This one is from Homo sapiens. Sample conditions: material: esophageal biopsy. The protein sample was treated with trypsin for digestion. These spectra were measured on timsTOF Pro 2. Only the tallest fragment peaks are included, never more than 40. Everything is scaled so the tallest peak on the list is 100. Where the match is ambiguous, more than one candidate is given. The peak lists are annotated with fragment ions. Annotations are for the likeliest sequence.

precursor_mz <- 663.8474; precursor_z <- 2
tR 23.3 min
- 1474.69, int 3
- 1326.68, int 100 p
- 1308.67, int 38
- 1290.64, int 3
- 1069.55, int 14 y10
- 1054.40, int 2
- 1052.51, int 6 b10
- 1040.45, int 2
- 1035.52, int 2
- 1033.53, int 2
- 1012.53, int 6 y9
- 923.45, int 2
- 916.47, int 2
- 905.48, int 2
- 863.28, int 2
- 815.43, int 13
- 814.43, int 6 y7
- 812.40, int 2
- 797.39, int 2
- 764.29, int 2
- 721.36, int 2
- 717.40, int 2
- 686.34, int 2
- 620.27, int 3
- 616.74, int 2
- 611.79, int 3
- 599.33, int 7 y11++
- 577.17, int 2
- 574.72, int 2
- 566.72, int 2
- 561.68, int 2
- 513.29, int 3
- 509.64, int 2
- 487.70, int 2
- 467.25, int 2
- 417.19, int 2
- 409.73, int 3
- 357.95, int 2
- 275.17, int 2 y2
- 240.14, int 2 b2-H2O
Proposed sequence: EKGPTPEEAIQK (high, 90%)
Molecular formula: C57H95N15O21 | Monoisotopic mass: 1325.6827 Da | Bond coverage: 5 of 11 | Measured neutral mass: 1325.680 Da | Order not fixed by the main ion series: P4-T5, P6-I10, Q11-K12